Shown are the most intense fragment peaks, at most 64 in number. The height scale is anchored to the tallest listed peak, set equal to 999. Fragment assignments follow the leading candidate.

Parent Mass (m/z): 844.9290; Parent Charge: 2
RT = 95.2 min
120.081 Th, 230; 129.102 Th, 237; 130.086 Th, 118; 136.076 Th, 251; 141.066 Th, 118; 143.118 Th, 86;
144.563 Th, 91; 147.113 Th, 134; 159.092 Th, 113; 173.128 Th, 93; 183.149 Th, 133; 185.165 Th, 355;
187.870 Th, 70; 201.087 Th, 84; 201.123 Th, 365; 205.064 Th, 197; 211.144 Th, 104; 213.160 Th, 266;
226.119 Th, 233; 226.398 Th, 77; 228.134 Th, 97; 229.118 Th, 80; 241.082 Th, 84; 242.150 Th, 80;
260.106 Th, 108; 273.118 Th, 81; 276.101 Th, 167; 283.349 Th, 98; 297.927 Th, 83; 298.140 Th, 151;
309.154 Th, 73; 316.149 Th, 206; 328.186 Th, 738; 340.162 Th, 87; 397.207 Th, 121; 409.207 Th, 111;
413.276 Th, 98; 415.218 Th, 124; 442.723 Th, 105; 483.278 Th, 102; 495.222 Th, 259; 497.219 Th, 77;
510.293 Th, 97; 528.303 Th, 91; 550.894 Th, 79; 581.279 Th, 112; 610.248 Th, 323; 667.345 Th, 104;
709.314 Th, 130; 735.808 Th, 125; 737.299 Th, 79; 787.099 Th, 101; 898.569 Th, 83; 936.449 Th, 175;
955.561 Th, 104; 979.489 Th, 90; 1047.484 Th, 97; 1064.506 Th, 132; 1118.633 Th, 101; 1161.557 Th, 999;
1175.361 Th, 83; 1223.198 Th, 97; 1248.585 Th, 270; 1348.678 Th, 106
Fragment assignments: y1-H2O 129.102 | y1-NH3 130.086 | y1 147.113 | LS-CO internal 173.128 | a2 185.165 | LS internal 201.123 | b2 213.160 | PQ internal 226.119 | NL internal 228.134 | DL internal 229.118 | DLS-H2O internal 298.140 | DLS internal 316.149 | b3 328.186 | PQN internal 340.162 | VDLS internal 415.218 | y4 495.222 | b5-H2O 510.293 | b5 528.303 | y10 2+ 581.279 | y5 610.248 | PQNLVD internal 667.345 | y6 709.314 | y8 936.449 | y9-NH3 1047.484 | y9 1064.506 | y10 1161.557 | y11 1248.585
Top hit: LVDLSPQNLVDC(cam)STK (firm, 99%)
Mods: carbamidomethylation on C12 | Calculated monoisotopic mass: 1687.8451 Da | Precursor mass error: -1.0 ppm | Intensity explained: 60% | Cleavages seen: 10 of 14 | Observed mass: 1687.843 Da | Order taken from the database: L1-V2, N8-L9, C12-T14

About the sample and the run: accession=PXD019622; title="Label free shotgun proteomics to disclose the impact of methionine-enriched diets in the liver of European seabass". In terms of species, the sample is from Dicentrarchus labrax. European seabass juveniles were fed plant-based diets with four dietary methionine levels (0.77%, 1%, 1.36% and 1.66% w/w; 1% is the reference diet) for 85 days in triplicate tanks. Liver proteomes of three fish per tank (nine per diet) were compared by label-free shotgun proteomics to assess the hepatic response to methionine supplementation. Recorded for this sample: material: liver; time: 85 days of feeding. Proteins were digested with trypsin. Instrument of acquisition: Q Exactive.